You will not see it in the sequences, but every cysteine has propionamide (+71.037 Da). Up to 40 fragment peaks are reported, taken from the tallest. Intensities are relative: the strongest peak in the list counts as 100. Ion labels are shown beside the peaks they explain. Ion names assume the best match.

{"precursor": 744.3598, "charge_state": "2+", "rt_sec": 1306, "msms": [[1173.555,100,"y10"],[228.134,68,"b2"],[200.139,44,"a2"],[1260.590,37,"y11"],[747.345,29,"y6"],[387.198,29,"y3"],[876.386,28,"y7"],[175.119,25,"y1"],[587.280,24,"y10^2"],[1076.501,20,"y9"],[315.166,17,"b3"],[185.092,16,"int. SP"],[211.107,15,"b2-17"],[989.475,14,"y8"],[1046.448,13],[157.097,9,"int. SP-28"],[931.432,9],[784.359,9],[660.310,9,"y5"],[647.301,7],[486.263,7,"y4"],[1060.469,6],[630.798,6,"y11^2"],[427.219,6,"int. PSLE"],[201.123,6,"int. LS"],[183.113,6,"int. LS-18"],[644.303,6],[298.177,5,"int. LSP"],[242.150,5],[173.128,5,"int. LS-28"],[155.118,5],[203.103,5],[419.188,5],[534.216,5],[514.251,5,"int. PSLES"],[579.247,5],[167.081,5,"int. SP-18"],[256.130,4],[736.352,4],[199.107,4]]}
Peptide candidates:
1) NLSPSLESCVPDR: 99%
Modifications: only the fixed ones
Share of listed intensity explained: 85%
Bond coverage: 10 of 12
Order not shown by the fragments: N1-L2, P11-D12

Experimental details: The peptides come from proteins digested with trypsin. Acquisition details: instrument Orbitrap Exploris 240, fragmentation HCD.